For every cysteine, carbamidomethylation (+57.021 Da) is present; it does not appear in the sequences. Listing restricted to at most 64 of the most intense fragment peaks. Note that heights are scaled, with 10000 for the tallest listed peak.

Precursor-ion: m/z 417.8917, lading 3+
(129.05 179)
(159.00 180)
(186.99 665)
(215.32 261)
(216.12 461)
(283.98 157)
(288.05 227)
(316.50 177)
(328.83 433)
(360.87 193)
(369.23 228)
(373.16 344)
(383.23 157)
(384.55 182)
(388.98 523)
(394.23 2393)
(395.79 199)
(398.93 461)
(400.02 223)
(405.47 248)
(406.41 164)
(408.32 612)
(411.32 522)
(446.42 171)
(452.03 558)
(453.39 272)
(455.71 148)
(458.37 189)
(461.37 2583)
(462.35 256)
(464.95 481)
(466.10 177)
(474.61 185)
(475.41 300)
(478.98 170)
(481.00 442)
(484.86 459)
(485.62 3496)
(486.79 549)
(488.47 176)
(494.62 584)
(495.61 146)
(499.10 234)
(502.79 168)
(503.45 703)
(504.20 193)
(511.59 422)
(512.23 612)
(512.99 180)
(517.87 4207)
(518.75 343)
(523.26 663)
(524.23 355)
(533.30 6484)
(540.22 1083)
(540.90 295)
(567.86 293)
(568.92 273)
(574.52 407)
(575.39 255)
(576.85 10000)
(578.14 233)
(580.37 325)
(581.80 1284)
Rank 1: VSYDGKNDILK
Est. probability: 99%
Precursor mass error: +2.1 ppm
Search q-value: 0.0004
Organism: Trichococcus patagoniensis
Explained peaks: y7++ at 394.23, y9++ at 533.30, y10++ at 576.85

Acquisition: Organism: Trichococcus patagoniensis. Cells lysed by French press; 40 µg protein run briefly on SDS gel, Coomassie stained, reduced and carbamidomethylated, cut into 4 slices, in-gel trypsin digestion; nanoLC–LTQ-Orbitrap XL MS/MS. Recorded for this sample: strain: DSM 18806T; material: cells; treatment: growth at 30 °C; extract: French press lysate, in-gel tryptic digest; fraction: gel slice c. The sample was digested using trypsin. The method of fragmentation was CID. Fragment masses are of low resolution, good to about 0.5 m/z.